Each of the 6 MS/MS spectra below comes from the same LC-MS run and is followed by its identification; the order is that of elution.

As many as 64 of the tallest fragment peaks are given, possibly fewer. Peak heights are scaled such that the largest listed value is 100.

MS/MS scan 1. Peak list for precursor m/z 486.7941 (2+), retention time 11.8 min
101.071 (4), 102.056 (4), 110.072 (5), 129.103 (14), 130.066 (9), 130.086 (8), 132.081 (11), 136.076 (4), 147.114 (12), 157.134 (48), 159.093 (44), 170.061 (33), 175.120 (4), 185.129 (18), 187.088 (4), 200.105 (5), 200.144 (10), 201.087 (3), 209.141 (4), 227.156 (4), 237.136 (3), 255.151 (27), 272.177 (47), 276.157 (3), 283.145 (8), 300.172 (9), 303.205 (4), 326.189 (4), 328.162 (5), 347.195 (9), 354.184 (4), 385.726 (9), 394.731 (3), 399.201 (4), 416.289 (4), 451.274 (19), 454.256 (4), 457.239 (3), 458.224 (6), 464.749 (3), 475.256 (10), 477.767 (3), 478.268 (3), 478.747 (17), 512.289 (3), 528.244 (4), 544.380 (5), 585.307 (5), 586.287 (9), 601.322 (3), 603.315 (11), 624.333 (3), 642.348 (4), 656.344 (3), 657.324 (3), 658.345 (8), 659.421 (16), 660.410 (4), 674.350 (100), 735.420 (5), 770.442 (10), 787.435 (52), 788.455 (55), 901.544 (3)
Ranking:
1. ALEDKLGVK: 0.99
Peak identities:
mz,ion
102.056,imm. E
129.103,y1-H2O
130.086,y1-NH3
147.114,y1
157.134,a2
185.129,b2
303.205,y3
385.726,y7-H2O^2+
394.731,y7^2+
416.289,y4
451.274,y8^2+
544.380,y5
770.442,y7-H2O
788.455,y7
901.544,y8
Likely also present: WLAQQAEK (2+), giving y2 276.157, b2 300.172, y3 347.195, y4 475.256, y5 603.315, y6 674.350, y7 787.435

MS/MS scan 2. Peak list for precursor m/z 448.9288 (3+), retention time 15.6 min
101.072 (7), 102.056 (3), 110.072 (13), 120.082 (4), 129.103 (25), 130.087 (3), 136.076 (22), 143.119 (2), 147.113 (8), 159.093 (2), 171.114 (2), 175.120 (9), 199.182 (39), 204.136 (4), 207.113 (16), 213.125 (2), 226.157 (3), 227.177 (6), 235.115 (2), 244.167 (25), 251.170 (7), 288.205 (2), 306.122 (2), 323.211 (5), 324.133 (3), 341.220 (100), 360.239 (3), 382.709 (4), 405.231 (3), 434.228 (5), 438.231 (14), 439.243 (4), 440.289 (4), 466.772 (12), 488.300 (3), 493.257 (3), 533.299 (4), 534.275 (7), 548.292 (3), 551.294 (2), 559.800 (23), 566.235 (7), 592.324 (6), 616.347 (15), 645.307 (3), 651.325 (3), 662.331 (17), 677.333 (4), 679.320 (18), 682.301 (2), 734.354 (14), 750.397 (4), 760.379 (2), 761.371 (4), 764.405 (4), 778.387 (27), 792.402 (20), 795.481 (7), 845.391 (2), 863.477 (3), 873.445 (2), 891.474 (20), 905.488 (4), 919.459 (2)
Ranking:
1. LLGEHGNALVPPK: 0.99
Peak identities:
mz,ion
102.056,imm. E
110.072,imm. H
129.103,y1-H2O
130.087,y1-NH3
147.113,y1
171.114,y3^2+
199.182,a2
226.157,y2-H2O
227.177,b2
244.167,y2
306.122,internal GEH-H2O
323.211,y3-H2O
324.133,internal GEH
341.220,y3
440.289,y4
466.772,y9^2+
551.294,y11-NH3^2+
559.800,y11^2+
616.347,y12^2+
764.405,a8
792.402,b8
795.481,y8
905.488,b9

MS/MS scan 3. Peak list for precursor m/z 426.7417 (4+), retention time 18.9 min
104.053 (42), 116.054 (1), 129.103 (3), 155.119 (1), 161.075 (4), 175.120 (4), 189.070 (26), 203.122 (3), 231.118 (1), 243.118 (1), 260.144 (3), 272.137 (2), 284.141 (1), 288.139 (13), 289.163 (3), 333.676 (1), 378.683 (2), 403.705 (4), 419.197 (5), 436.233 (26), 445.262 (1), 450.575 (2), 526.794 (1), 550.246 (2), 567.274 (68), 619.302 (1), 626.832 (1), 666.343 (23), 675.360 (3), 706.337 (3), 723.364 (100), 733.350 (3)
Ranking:
1. AGILPAEYSEKLKER: 0.90
Peak identities:
mz,ion
175.120,y1
445.262,y7^2+
450.575,y11^3+
526.794,y8^2+
626.832,y10^2+
675.360,y11^2+
Likely also present: MGVMFNR (2+), giving b2 189.070, b3 288.139, y2 289.163, y3 436.233, y4 567.274, y5 666.343, y6 723.364

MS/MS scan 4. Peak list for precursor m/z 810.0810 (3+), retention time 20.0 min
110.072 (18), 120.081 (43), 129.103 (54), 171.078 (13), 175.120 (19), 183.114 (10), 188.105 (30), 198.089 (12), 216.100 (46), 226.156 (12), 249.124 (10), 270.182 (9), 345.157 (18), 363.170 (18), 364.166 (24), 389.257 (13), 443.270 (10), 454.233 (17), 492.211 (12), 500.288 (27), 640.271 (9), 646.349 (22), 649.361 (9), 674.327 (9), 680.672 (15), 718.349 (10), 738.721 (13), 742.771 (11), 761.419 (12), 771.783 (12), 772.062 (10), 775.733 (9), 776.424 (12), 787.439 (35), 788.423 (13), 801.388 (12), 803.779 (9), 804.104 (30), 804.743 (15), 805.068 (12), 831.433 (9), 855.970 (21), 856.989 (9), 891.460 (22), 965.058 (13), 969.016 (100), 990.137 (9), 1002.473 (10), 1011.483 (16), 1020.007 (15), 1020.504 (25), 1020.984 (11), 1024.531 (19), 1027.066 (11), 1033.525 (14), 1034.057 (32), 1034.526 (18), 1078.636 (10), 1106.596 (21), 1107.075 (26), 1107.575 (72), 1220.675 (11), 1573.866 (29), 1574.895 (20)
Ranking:
1. NTFEPEHPGTVISKDYIGPQAK: 0.90
Peak identities:
mz,ion
110.072,imm. H
120.081,imm. F
129.103,y1-H2O
188.105,a2
198.089,b2-H2O
216.100,b2
249.124,internal TF
345.157,b3-H2O
363.170,b3
364.166,internal PEH
443.270,y4
492.211,b4
500.288,y5
776.424,y7
787.439,y15^2+
855.970,y16^2+
891.460,y8
969.016,y18^2+
1024.531,y19-H2O^2+
1033.525,y19^2+
1106.596,y10
1107.075,y20^2+
1573.866,y15

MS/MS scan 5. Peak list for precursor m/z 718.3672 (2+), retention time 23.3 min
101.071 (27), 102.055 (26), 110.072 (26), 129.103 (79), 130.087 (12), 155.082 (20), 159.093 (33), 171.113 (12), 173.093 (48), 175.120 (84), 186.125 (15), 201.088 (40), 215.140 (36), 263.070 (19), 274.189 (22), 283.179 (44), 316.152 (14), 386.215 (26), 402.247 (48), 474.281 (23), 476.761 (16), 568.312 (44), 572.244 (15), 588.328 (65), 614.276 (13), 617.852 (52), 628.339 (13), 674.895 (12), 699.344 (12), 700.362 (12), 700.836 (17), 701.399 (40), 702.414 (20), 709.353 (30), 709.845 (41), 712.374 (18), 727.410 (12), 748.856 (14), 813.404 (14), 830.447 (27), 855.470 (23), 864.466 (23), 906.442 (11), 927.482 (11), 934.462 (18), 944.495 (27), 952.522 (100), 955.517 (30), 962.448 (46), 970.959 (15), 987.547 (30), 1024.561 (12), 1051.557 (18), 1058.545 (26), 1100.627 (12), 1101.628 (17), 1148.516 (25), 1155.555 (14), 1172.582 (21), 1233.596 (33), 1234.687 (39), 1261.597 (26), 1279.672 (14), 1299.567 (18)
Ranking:
1. GQDRDNYIWIR: 0.90
Peak identities:
mz,ion
101.071,imm. Q
159.093,imm. W
175.120,y1
474.281,y3
568.312,y8^2+
572.244,b5
709.353,parent-H2O^2+
709.845,parent-NH3^2+
864.466,y6
962.448,b8
1148.516,b9
1233.596,y9-NH3
1261.597,b10
Likely also present: M[Oxidation]DNNNELWQVR (2+), giving b2 263.070, y2 274.189, y3 402.247, y4 588.328, y7 944.495, y8 1058.545, y9 1172.582

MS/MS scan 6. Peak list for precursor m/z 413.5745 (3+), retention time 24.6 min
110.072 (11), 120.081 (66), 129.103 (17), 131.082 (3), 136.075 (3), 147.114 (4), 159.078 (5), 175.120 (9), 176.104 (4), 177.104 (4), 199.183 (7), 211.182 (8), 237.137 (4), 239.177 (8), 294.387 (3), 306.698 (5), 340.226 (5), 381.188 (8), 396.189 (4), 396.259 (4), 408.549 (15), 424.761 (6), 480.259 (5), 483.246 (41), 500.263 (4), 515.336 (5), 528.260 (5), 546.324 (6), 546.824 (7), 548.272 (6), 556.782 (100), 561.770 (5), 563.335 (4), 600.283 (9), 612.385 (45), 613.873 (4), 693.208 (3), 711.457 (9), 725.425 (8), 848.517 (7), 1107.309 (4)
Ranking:
1. FGSVHVPNLIR: 0.99
Peak identities:
mz,ion
110.072,imm. H
120.081,imm. F
175.120,y1
177.104,a2
306.698,y5^2+
381.188,internal GSVH
424.761,y7^2+
500.263,a5
515.336,y4
528.260,b5
546.324,y10^2+
546.824,y10^2+ 13C
612.385,y5
711.457,y6
848.517,y7

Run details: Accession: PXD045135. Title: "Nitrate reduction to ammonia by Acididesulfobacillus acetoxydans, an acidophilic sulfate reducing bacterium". Species of origin: Acididesulfobacillus acetoxydans. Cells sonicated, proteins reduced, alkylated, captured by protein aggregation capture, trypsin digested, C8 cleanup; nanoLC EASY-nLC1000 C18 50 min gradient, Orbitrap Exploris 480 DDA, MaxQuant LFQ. Cleavage enzyme: trypsin. Instrument: Orbitrap Exploris 480; fragmentation: HCD.